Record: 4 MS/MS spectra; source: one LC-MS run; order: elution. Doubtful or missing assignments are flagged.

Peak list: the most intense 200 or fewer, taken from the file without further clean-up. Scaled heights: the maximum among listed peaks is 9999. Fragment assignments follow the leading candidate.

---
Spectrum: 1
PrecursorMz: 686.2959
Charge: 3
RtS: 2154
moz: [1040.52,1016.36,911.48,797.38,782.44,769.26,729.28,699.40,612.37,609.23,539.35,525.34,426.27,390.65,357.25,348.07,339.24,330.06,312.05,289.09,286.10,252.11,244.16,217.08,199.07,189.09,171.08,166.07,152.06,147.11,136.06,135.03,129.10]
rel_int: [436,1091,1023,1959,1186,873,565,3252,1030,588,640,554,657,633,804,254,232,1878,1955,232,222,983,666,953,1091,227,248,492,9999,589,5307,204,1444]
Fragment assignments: 129.10 y_1-H2O, 147.11 y_1, 252.11 b_2, 339.24 y_3-H2O, 357.25 y_3, 426.27 y_4-H3PO4, 525.34 y_5-H3PO4, 612.37 y_6-H3PO4, 699.40 y_7-H3PO4, 729.28 b_7, 797.38 y_7
Sequence: NHSDSSTSESEVSSVS(ph)PLK
Estimated confidence: 0.90
Other candidates: none
Modifications: phosphorylation on S16
Cleavages seen: 5 of 18
Taxon: Homo sapiens

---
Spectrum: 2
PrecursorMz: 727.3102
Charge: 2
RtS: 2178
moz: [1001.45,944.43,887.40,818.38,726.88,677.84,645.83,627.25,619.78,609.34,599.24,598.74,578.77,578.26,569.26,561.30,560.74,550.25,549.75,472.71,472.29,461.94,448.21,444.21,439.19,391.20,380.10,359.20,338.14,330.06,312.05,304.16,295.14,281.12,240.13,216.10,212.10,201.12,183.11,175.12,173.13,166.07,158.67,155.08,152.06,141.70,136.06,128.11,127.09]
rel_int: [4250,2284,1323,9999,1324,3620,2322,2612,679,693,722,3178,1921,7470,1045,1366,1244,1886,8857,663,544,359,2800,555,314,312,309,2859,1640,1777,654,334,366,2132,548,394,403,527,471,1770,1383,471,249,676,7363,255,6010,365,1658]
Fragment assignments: 127.09 internal-GP-CO, 155.08 internal-GP, 173.13 a_2, 175.12 y_1, 183.11 b_2-H2O, 201.12 b_2, 212.10 internal-GPG, 240.13 b_3-H2O, 304.16 y_2, 391.20 y_3, 444.21 y_8-H3PO4 2+, 448.21 y_4, 472.71 y_9-H3PO4 2+, 549.75 y_11-H3PO4 2+, 550.25 y_11-H3PO4 2+ isotope, 561.30 y_5, 578.26 y_12-H3PO4 2+, 578.77 y_12-H3PO4 2+ isotope, 598.74 y_11 2+, 627.25 y_12 2+, 818.38 y_7, 887.40 y_8-H3PO4, 944.43 y_9-H3PO4, 1001.45 y_10-H3PO4
Sequence: VTGPGGS(ph)PC(cam)LGSER
Estimated confidence: 0.99
Other candidates: none
Modifications: phosphorylation on S7 and carbamidomethylation on C9
Cleavages seen: 8 of 13
Taxon: Homo sapiens

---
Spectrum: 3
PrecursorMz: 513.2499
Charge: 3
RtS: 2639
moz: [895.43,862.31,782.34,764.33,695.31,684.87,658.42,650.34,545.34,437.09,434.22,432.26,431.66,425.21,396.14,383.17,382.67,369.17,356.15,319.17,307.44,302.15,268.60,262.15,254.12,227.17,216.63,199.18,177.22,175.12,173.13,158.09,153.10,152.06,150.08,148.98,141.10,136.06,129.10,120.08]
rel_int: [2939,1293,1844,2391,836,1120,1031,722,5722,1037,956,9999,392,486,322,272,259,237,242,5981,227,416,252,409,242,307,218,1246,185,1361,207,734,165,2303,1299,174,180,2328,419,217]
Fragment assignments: 141.10 a_2, 158.09 y_1-NH3, 175.12 y_1, 199.18 internal-LL-CO, 216.63 y_4 2+, 227.17 internal-LL, 262.15 y_2, 302.15 y_3-NH3, 319.17 y_3, 431.66 b_8-H2O 2+, 432.26 y_4, 545.34 y_5, 658.42 y_6, 684.87 y_13-H3PO4 2+, 695.31 b_7-H3PO4, 782.34 b_8-H3PO4, 862.31 b_8-H2O, 895.43 b_9-H3PO4
Sequence: APS(ph)RDEGSLLLGSR
Estimated confidence: 0.95
Other candidates: none
Modifications: phosphorylation on S3
Cleavages seen: 6 of 13
Taxon: Homo sapiens

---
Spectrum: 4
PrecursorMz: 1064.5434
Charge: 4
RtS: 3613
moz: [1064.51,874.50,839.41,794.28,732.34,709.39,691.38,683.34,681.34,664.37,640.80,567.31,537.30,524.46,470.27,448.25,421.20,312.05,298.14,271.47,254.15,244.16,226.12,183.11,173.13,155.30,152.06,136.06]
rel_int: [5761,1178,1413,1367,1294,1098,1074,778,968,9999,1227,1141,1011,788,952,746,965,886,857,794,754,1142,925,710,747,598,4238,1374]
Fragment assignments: 226.12 internal-QP, 244.16 y_2, 470.27 y_4, 537.30 internal-PAPTVA, 567.31 y_5, 640.80 b_11 2+, 664.37 y_6, 732.34 b_13-NH3 2+, 839.41 b_15-NH3 2+, 874.50 y_8
Sequence: EVEQPRPQDSNLSLTVPAPTVAATPQLVTSSS(ph)PLPPPEPK
Estimated confidence: 0.25
Other candidates: EVEQPRPQDSNLSLTVPAPTVAAT(ph)PQLVTSSSPLPPPEPK (confidence 0.10); EVEQPRPQDSNLSLTVPAPTVAATPQLVTSS(ph)SPLPPPEPK (confidence 0.05); another sequence or form (confidence 0.60)

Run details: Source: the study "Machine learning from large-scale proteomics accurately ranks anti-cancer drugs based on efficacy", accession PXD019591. Sample source (organism): Homo sapiens. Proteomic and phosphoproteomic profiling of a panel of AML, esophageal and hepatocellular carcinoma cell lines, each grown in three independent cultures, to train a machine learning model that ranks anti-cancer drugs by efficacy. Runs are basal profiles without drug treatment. Experimental condition: material: cancer cell line. Digestion was done with trypsin. Instrument for these spectra: Q Exactive Plus.